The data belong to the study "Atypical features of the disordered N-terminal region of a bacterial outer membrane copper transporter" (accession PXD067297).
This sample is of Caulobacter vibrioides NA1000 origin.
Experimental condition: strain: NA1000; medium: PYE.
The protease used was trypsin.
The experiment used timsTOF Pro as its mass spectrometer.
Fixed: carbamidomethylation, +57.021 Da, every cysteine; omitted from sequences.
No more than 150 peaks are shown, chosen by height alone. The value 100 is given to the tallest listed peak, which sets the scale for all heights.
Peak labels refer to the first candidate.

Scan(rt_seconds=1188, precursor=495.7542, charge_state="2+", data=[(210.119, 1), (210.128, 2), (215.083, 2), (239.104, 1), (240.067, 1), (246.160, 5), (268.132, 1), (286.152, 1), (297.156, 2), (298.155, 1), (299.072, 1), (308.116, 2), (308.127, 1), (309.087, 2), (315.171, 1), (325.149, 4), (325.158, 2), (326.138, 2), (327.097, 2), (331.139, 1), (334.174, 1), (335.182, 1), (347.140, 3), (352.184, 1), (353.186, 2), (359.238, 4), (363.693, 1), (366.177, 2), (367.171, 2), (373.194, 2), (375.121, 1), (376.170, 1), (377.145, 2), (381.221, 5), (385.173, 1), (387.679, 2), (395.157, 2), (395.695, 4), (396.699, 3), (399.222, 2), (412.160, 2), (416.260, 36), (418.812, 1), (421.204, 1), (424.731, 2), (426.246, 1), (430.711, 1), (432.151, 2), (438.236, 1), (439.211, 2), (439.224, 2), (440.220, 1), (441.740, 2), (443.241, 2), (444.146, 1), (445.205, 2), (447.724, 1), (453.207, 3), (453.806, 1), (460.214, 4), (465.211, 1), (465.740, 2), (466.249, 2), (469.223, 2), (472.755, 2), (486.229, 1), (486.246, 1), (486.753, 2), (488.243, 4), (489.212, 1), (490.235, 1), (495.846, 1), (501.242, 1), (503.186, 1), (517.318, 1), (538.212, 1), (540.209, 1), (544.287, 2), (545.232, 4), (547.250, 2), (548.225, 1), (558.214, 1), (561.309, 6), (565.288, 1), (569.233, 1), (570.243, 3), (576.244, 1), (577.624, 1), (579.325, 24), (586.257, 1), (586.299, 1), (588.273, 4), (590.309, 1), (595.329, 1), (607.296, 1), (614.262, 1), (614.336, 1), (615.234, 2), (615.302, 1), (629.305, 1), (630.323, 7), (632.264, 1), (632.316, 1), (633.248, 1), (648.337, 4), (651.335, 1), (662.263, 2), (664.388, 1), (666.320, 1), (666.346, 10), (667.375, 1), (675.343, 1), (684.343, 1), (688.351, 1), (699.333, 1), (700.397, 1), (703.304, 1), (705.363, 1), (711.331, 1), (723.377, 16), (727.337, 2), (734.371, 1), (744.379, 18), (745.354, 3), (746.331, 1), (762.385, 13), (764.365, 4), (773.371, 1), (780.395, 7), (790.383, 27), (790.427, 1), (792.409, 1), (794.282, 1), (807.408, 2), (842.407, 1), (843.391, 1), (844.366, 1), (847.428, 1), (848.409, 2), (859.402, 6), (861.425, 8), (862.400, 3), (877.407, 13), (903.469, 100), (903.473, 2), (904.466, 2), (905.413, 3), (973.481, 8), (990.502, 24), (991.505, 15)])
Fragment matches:
y2 +AR 246.16
y3 +L 359.24
y4 +G 416.26
y5 +Y 579.33
y6 +S 666.35
y7 +G 723.38
y8 +G 780.40
y9 +D(-18.01) 877.41
y9^2+ 439.21
b3 +LD(-18.01)G 268.13
b4 +G 325.15
b7 +SYG 632.26
b8 +L 745.35
y6-H2O 648.34
y7-H2O 705.36
y7-H2O^2+ 353.19
y8-H2O 762.39
y9-H2O 859.40
b7-H2O 614.26
b8-H2O 727.34
a4 297.16
p-H2O^2+ 486.75
p 990.50
int. YGL 334.17
int. SYGL 421.20
p M+1 991.51
Candidates, best first:
- LD(-18.01)GGSYGLAR: 45%
- ID(-18.01)GGSYGLAR: 45%
- other: 10%
Neutral mass: 989.494 Da